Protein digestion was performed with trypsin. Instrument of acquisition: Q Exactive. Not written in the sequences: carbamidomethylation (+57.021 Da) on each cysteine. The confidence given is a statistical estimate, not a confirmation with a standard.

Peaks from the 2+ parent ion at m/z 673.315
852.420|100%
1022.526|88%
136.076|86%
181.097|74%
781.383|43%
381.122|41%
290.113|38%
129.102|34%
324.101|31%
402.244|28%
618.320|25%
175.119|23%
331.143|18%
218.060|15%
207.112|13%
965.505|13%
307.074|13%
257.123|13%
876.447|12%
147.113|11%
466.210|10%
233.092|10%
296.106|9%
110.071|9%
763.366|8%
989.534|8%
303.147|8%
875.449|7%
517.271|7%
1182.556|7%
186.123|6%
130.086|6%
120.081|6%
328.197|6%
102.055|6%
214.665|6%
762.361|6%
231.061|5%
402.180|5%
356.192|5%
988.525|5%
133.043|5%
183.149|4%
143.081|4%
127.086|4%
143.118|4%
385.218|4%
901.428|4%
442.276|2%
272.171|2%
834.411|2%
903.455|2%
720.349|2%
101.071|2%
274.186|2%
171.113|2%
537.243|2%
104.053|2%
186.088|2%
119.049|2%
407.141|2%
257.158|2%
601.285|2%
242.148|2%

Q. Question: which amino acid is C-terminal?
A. Residue: arginine (R).

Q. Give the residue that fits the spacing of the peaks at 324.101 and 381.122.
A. They sit 57.021 apart, and that matches glycine (G) (residue mass 57.021).

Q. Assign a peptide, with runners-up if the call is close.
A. YCGIAYTDQVR (near certain, 99%)

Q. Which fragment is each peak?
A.
101.07	immonium Q
133.04	immonium C(cam)
136.08	immonium Y
143.12	int GI-CO
171.11	int GI
175.12	y1
218.06	int CG
242.15	int GIA
257.16	y2-NH3
274.19	y2
296.11	a2
324.10	b2
331.14	int CGI
381.12	b3
385.22	y3-NH3
402.18	int CGIA
402.24	y3
517.27	y4
618.32	y5
763.37	y6-H2O
781.38	y6
834.41	y7-H2O
852.42	y7
965.51	y8
1022.53	y9
1182.56	y10

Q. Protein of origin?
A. Uncharacterized protein (DPMN_121837, A0A9D4GQT9), residues 1083 to 1093 (other genes whose proteins hold it: 1).